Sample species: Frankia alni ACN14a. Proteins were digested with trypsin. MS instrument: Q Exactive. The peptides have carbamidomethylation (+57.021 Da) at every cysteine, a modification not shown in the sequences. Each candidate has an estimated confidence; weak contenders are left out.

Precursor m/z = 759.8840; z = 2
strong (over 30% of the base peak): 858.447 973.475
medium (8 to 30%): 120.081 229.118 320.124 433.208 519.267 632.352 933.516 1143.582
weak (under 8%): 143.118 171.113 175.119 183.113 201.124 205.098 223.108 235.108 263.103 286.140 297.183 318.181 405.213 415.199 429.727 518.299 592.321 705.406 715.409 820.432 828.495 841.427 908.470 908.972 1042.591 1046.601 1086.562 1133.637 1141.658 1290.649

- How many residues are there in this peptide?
  A total of 13 residues.

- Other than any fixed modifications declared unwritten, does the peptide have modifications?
  None.

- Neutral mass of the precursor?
  The calculation (m/z − 1.00728) × 2 returns 1517.753 Da.

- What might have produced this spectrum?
  LDFGIDPELGTWR
Est. probability: 0.99

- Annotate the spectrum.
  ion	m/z
imm(F)	120.081
int(GI-CO)	143.118
int(GI)	171.113
y1	175.119
a2	201.124
int(FG)	205.098
b2	229.118
int(DF-CO)	235.108
int(DF)	263.103
int(GID)	286.140
int(FGI)	318.181
int(DFG)	320.124
a4	405.213
b4-H2O	415.199
y7²⁺	429.727
b4	433.208
y4	519.267
y5	632.352
y7-NH3	841.427
y7	858.447
y8	973.475
y9	1086.562
y10	1143.582
y11	1290.649

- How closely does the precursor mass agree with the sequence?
  Error +1.3 ppm vs. calculated m/z 759.8830.

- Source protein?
  Band 7 domain-containing protein (FRAAL0512, Q0RTB4), residues 91 to 103.

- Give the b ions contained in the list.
  b2 and b4.

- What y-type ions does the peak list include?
  y1, y4, y5, y7, y8, y9, y10 and y11.